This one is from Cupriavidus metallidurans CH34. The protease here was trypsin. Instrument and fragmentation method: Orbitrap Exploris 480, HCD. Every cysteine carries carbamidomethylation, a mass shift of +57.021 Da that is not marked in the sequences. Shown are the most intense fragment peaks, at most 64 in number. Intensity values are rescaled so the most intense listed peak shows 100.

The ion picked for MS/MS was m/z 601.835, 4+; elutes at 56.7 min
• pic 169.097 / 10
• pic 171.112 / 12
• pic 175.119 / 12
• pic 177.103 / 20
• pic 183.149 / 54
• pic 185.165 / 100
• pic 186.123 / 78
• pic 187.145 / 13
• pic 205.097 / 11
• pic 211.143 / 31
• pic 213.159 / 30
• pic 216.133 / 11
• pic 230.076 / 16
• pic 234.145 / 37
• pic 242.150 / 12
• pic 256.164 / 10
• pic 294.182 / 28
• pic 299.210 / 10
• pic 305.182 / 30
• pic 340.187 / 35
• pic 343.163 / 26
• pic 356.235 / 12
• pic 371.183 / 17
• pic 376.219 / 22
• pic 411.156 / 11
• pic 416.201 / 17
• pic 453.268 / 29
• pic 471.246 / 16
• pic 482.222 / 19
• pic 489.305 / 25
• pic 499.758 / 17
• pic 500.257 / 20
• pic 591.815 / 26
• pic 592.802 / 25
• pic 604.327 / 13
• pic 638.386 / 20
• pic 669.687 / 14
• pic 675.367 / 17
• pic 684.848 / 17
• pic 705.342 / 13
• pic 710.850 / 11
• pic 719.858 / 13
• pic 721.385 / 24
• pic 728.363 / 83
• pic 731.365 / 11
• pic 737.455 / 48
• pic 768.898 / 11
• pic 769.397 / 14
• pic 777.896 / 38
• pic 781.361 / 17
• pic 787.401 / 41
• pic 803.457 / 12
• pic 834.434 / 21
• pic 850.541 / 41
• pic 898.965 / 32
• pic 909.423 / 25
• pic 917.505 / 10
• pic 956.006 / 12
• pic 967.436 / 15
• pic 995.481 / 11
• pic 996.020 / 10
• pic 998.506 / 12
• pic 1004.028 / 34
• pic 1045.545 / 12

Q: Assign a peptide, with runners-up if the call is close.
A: VLGKPIELVSADHQNKADIAASK
How sure: confident

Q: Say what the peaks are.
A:
185.165,a2
728.363,y14^2
186.123,int(GK)
183.149,int(PI-CO)
737.455,b7
850.541,b8
777.896,y15^2
234.145,y2
340.187,int(PIE)
1004.028,y19^2
898.965,y17^2
211.143,int(PI)
213.159,b2
305.182,y3
453.268,int(PIEL)
591.815,y11^2
489.305,y5
376.219,y4
834.434,y16^2
684.848,y13^2
675.367,y7
669.687,y19^3
769.397,y15-H2O^2 13C
604.327,y6
803.457,y8
171.112,int(LG)
216.133,y2-H2O
768.898,y15-H2O^2
299.210,int(LGK)
256.164,int(IAA)
917.505,y9

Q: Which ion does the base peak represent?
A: The ion a2 gives the peak at m/z 185.165; it corresponds to the first 2 residues (VL), charge 1+, minus CO.

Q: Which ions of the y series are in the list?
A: y2, y3, y4, y5, y6, y7, y8, y9, y11, y13, y14, y15, y16, y17 and y19.